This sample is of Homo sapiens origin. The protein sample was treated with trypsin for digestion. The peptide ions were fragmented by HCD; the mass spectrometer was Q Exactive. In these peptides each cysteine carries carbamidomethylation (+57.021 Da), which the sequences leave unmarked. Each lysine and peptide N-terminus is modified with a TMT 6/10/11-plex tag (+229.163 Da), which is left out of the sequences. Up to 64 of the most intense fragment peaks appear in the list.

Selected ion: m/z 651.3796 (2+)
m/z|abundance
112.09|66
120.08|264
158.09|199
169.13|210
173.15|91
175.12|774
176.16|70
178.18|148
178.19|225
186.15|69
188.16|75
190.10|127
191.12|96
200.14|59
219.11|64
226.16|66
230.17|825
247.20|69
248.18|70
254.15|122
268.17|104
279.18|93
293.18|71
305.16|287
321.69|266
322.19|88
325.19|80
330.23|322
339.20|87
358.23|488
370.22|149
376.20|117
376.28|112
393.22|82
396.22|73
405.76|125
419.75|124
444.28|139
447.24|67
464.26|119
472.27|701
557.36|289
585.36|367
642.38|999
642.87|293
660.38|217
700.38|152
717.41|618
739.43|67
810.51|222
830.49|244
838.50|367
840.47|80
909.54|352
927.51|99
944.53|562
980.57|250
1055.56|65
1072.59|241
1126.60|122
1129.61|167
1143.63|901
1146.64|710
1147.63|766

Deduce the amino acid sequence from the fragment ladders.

Precursor m/z 651.3796 at 2+ works out to 1300.745 Da neutral mass.

The y ions, taken from the C-terminus, build up from water plus a proton (19.018):
y1 175.12: +156.10 = R
y2 322.19: +147.07 = F
y3 393.22: +71.03 = A
y4 464.26: +71.04 = A
y6 660.38: +196.12 = tentatively P + V, order unknown
y7 717.41: +57.03 = G
y8 830.49: +113.08 = L/I
y9 944.53: +114.04 = N
Going from the last y ion to the whole peptide (MH+): 357.22 = Q with the terminal +229.16

From a start of one proton (1.007), the b ions read from the N-terminal end:
b1 358.23: +357.22 = Q with the terminal +229.16
b2 472.27: +114.04 = N
b3 585.36: +113.09 = L/I
b4 642.38: +57.02 = G
b5 739.43: +97.05 = P
b6 838.50: +99.07 = V
b7 909.54: +71.04 = A
b8 980.57: +71.03 = A
MH+ minus water minus the last b ion: 303.17 = tentatively F + R, order unknown

The peptide assignment is QNIGPVAAFR, for which the calculated mass is 1300.745 Da. Caveat: nothing in these steps tells L from I.

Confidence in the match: high, 99%
Assigned peaks: y1+ = 175.12, y2+ = 322.19, y3+ = 393.22, y4+ = 464.26, y6+ = 660.38, y7+ = 717.41, y8+ = 830.49, y9+ = 944.53, b1+ = 358.23, b2+ = 472.27, b3+ = 585.36, b4+ = 642.38, b5+ = 739.43, b6+ = 838.50, b7+ = 909.54, b8+ = 980.57, y1-NH3+ = 158.09, y2-NH3+ = 305.16, y3-NH3+ = 376.20, y4-NH3+ = 447.24, y7-NH3+ = 700.38, y9-NH3+ = 927.51, a1+ = 330.23, a2+ = 444.28, a3+ = 557.36, a6+ = 810.51, prec-NH3++ = 642.87, AF-CO internal = 191.12, AF internal = 219.11, GPV internal = 254.15, IGP internal = 268.17, GPVA internal = 325.19, PVAA internal = 339.20, imm R-NH3 = 112.09, imm F = 120.08, whole tag = 230.17